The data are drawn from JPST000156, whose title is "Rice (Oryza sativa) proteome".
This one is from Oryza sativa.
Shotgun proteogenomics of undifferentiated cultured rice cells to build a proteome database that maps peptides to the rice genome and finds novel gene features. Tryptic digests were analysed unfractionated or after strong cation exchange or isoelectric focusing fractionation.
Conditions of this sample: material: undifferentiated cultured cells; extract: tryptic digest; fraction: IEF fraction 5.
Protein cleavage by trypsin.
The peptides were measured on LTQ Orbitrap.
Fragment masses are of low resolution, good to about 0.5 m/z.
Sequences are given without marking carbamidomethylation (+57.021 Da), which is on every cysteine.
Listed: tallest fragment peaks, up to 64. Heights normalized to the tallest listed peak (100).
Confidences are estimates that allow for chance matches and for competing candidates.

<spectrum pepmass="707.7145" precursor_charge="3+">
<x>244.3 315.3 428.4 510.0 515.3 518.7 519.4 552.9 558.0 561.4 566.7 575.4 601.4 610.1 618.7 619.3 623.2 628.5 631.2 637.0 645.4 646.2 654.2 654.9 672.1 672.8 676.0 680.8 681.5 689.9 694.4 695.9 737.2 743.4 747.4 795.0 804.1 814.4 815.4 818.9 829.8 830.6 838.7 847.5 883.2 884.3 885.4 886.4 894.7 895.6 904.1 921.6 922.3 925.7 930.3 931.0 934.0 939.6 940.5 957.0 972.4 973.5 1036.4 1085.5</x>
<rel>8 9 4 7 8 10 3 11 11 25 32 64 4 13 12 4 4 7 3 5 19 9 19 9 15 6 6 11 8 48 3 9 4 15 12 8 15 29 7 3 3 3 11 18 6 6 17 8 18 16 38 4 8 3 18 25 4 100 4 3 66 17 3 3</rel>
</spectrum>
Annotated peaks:
| m/z | ion |
|---|---|
| 244.3 | y2+ |
| 315.3 | y3+ |
| 515.3 | y5+ |
| 628.5 | y6+ |
| 743.4 | y7+ |
| 814.4 | y8+ |
| 885.4 | y9+ |
| 972.4 | y10+ |
| 1085.5 | y11+ |
| 957.0 | y19++ |
| 623.2 | b6+ |
| 737.2 | b7+ |
| 922.3 | b9+ |
| 1036.4 | b10+ |
| 518.7 | b10++ |
| 575.4 | b11++ |
| 618.7 | b12++ |
| 654.2 | b13++ |
| 689.9 | b14++ |
| 747.4 | b15++ |
| 804.1 | b16++ |
| 847.5 | b17++ |
| 904.1 | b18++ |
| 939.6 | b19++ |
| 645.4 | b13-H2O++ |
| 680.8 | b14-H2O++ |
| 795.0 | b16-H2O++ |
| 566.7 | b11-H2O++ or b11-NH3++ |
| 815.4 | y8+ isotope |
| 886.4 | y9+ isotope |
| 973.5 | y10+ isotope |
Possible sequences: {"AHGPFINGQNISAADLSLAPK": "99%"}
PTMs: none | Chemical formula: C94H149N27O29 | Monoisotopic mass: 2120.1015 Da | Share of listed intensity explained: 69% | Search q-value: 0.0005 | Measured neutral mass: 2120.122 Da